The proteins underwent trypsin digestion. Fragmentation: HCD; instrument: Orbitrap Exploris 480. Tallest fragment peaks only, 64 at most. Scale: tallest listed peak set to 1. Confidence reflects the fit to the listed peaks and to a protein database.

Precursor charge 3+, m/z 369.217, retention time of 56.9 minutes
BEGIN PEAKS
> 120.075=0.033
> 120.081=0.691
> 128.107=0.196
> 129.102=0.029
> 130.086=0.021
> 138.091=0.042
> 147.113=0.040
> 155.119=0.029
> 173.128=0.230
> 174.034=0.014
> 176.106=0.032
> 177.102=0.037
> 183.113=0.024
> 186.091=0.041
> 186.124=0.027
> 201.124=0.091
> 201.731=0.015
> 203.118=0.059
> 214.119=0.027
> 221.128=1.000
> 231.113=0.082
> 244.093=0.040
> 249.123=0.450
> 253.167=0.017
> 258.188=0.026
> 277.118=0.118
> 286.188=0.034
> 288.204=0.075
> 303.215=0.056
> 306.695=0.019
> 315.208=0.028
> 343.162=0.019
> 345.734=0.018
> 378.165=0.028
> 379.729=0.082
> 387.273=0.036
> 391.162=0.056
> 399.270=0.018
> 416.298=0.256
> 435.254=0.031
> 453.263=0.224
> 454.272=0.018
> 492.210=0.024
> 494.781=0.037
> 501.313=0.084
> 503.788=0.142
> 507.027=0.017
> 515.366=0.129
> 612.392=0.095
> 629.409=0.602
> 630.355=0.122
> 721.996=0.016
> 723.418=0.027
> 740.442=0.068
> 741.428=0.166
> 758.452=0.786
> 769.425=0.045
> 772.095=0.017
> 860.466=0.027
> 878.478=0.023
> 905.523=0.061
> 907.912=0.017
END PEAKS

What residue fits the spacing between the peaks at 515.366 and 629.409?
The interval measures 114.043 and matches asparagine (N), residue mass 114.043.

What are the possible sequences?
  VTFENVLRK	firm

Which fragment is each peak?
120.081 imm F, 129.102 y1-H2O, 130.086 y1-NH3, 147.113 y1, 173.128 a2, 183.113 b2-H2O, 186.124 int. NV-CO, 201.124 b2, 214.119 int. NV, 221.128 int. TF-CO, 231.113 int. TF-H2O, 244.093 int. EN, 249.123 int. TF, 258.188 y4^2, 277.118 int. FE, 286.188 y2-NH3, 303.215 y2, 306.695 y5-NH3^2, 315.208 y5^2, 343.162 int. ENV, 378.165 int. TFE, 379.729 y6^2, 391.162 int. FEN, 399.270 y3-NH3, 416.298 y3, 453.263 y7^2, 492.210 int. TFEN, 494.781 y8-H2O^2, 503.788 y8^2, 515.366 y4, 629.409 y5, 740.442 y6-H2O, 741.428 y6-NH3, 758.452 y6, 905.523 y7

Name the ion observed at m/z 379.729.
The ion observed at m/z 379.729 is y6^2. It represents the last 6 residues (ENVLRK), charge 2+.

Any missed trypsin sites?
Yes, 1; the enzyme did not cut after R8.